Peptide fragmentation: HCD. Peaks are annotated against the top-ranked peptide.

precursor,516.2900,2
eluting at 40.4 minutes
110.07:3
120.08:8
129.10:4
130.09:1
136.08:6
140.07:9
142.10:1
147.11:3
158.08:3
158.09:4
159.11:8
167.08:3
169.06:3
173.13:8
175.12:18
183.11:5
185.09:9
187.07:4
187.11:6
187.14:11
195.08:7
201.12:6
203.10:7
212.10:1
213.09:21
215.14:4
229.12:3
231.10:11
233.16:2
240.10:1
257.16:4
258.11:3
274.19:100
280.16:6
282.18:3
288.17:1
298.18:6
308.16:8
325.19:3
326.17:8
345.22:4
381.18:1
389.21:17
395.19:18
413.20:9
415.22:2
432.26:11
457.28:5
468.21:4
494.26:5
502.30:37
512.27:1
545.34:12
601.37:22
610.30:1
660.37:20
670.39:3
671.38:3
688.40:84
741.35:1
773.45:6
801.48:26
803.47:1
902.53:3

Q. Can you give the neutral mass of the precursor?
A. 1030.565 Da [(m/z − 1.00728) × 2].

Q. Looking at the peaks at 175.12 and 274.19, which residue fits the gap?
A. Here the gap is 99.07, a match for valine (V) with its residue mass of 99.07.

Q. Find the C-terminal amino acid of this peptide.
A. That is arginine (R).

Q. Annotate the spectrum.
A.
y2	274.19
y6	688.40
y4	502.30
y7	801.48
y5	601.37
b2-H2O	213.09
y1	175.12
y3	389.21
b2	231.10
int(TI-CO)	187.14
b4-H2O	413.20
int(SV-CO)	159.11
int(IS-CO)	173.13
b3-H2O	326.17
a2	203.10
int(IS)	201.12
int(SV)	187.11
int(IS-H2O)	183.11
int(TI)	215.14
y2-NH3	257.16
y1-NH3	158.09
y8	902.53
int(LD)	229.12
y6-H2O	670.39
y6-NH3	671.38
int(SVLD)	415.22
b5-H2O	512.27

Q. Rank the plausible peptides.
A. ETISVLDVR - 0.99

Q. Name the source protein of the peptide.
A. WD repeat-containing protein 53 (WDR53, Q7Z5U6), residues 73 to 81.

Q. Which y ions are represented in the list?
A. y1, y2, y3, y4, y5, y6, y7 and y8.

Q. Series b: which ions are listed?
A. b2.